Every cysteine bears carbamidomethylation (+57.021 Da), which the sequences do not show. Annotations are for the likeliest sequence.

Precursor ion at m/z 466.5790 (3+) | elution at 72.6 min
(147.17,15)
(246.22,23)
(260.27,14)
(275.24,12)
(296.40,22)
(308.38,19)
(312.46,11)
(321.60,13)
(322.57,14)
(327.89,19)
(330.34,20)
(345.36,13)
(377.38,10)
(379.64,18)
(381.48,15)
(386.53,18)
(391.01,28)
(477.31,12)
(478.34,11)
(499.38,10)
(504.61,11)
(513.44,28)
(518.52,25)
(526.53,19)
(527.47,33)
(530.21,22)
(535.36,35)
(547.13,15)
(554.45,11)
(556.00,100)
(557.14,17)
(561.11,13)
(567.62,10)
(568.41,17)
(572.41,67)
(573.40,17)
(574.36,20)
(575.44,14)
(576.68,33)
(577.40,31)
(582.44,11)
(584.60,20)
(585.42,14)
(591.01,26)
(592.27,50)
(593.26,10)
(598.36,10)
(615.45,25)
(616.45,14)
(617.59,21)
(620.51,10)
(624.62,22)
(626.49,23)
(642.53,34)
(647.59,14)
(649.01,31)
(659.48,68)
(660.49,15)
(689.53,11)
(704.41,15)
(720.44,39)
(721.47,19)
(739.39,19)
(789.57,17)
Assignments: 147.17 (y1) | 246.22 (y2) | 345.36 (y3) | 572.41 (y5) | 659.48 (y6) | 642.53 (y12^2+) | 477.31 (b6) | 592.27 (b7) | 739.39 (b8) | 527.47 (b11^2+) | 576.68 (b12^2+) | 626.49 (b13^2+) | 573.40 (y5 isotope) | 593.26 (b7 isotope) | 660.49 (y6 isotope)
Call: GGPHAGDFSNIVVK
Confidence: 99%
Other possibilities: none found
Modified residues: none
Formula: C62H96N18O19
Monoisotopic mass: 1396.7099 Da
Share of listed intensity explained: 31%
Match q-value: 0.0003
Source protein: Superoxide dismutase [Cu-Zn] (sodC, Q6MN60)
Protein's organism: Bdellovibrio bacteriovorus
Observed mass: 1396.715 Da
Residues the ladder does not order: P3-G6, N10-I11

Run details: Sample conditions: organism: Bdellovibrio bacteriovorus; material: cells; extract: sucrose gradient top fraction (soluble cytosolic proteins); method: LTQ Orbitrap Velos, CID, 120 min stepped gradient. Digestion enzyme: trypsin. Fragmentation mode: CID. Expect fragment mass errors of up to 0.5 m/z.